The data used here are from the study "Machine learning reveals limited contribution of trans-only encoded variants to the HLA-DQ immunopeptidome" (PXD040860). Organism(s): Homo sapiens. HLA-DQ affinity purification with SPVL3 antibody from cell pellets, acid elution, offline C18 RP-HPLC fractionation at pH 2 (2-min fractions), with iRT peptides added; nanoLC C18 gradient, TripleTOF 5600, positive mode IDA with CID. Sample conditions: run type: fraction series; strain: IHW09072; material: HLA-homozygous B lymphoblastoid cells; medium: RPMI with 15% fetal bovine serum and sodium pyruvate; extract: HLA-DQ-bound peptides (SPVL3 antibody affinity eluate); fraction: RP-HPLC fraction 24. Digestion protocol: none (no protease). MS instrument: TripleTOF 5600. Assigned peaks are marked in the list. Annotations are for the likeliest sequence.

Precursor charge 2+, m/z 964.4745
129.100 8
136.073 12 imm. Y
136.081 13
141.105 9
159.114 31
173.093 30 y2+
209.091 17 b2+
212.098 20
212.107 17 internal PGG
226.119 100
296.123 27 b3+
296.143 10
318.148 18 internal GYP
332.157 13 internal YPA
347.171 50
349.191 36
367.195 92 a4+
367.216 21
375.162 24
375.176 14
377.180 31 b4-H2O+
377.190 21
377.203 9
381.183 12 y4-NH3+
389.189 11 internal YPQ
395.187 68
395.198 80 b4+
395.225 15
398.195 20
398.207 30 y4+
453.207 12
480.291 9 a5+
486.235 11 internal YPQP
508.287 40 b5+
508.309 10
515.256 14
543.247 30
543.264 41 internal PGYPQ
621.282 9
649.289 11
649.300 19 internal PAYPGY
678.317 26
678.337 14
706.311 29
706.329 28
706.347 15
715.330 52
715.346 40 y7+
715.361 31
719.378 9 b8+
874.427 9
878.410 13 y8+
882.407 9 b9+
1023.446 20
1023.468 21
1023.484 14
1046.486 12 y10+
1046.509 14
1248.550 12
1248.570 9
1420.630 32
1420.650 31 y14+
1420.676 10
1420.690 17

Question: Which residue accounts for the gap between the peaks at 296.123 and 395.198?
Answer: Peak-to-peak difference 99.075; matches valine (V), residue mass 99.068.

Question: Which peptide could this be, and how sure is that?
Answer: (pyro)-QPSVLPGGYPAYPGYPQPG (prob. 99%)

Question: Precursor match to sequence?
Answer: The computed m/z is 964.4649; the error is therefore +10.0 ppm.